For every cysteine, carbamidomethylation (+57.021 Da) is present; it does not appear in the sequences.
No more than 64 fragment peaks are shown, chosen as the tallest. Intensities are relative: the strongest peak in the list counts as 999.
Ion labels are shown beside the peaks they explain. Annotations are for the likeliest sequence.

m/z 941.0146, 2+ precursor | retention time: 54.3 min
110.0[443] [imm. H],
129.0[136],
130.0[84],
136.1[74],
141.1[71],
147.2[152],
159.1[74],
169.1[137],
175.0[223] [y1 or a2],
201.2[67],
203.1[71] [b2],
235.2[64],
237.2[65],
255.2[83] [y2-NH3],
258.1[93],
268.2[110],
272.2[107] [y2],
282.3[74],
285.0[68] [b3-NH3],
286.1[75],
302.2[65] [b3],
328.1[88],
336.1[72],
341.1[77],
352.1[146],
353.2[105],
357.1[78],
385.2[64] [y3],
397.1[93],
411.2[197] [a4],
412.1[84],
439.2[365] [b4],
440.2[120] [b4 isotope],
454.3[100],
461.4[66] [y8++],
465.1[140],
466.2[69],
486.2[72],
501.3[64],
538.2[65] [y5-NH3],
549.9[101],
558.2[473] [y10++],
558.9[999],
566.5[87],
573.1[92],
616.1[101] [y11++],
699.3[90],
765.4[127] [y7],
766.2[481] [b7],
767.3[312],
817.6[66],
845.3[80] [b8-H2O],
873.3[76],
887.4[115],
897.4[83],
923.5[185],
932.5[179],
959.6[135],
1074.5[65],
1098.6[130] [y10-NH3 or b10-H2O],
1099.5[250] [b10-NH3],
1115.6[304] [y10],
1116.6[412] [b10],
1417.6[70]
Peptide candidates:
  MAVHPDDPPRPILGLPR - 99%
Mods: none
Molecular formula: C84H137N25O22S
Error: +3.0 ppm
Bond coverage: 9 of 16
Precursor neutral mass: 1880.015 Da
Order not shown by the fragments: M1-A2, P5-D6, P11-G14, P16-R17

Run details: Material from Salmonella phage SPN3US was analysed. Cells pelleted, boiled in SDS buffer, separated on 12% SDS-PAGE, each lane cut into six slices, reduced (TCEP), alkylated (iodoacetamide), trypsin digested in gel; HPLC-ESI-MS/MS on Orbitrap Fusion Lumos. The sample: material: cells; medium: M9CA medium with glucose. Proteins were proteolysed with trypsin. The mass spectrometer was Orbitrap Fusion Lumos. Expect fragment mass errors of up to 0.5 m/z.